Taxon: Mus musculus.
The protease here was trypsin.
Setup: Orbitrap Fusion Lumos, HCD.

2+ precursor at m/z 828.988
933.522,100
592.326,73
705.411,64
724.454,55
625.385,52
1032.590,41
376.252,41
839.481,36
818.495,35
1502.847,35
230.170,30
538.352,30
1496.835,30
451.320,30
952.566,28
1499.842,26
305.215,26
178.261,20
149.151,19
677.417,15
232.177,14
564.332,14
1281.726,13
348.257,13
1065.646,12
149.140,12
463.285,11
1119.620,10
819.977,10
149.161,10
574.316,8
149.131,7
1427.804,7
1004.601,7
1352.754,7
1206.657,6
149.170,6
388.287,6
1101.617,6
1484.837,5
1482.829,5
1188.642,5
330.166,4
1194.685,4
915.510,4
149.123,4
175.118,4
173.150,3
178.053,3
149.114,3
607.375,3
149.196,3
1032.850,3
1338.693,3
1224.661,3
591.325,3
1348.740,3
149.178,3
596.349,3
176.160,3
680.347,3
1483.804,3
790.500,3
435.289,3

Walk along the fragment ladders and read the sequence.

Precursor (2+) at m/z 828.988: neutral mass 1655.961 Da.

Start at 19.018 (water plus a proton) and follow the y series from the C-terminus:
y1 451.320: +432.302 = K(+304.21)
y2 538.352: +87.032 = S
y3 625.385: +87.033 = S
y4 724.454: +99.069 = V
y5 839.481: +115.027 = D
y6 952.566: +113.085 = L/I
y7 1065.646: +113.080 = L/I
y8 1194.685: +129.039 = E
y9 1281.726: +87.041 = S
From the end of the y ladder to the whole peptide (MH+): 375.24 = A with the terminal +304.21

b ladder, starting at 1.007 for a proton, read from the N-terminus:
b1 376.252: +375.245 = A with the terminal +304.21
b2 463.285: +87.033 = S
b3 592.326: +129.041 = E
b4 705.411: +113.085 = L/I
b5 818.495: +113.084 = L/I
b6 933.522: +115.027 = D
b7 1032.590: +99.068 = V
b8 1119.620: +87.030 = S
b9 1206.657: +87.037 = S
Step from the final b ion to the whole peptide (MH+ - H2O): 432.30 = K(+304.21)

[TMTpro]-ASEIIDVSSK[TMTpro] matches; calculated mass 1655.959 Da. The steps do not tell L from I, so the letters chosen there are not shown by the ladders.

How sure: 0.99
Peak assignments: cleaved tag (305.215), internal SEI (330.166), a1 (348.257), b1 (376.252), a2 (435.289), y1 (451.320), b2 (463.285), y2 (538.352), a3 (564.332), b3-H2O (574.316), b3 (592.326), y3-H2O (607.375), y3 (625.385), a4 (677.417), b4 (705.411), y4 (724.454), a5 (790.500), b5 (818.495), p-H2O(2+) (819.977), y5 (839.481), b6-H2O (915.510), b6 (933.522), y6 (952.566), a7 (1004.601), b7 (1032.590), y7 (1065.646), b8-H2O (1101.617), b8 (1119.620), b9-H2O (1188.642), y8 (1194.685), b9 (1206.657), y9 (1281.726)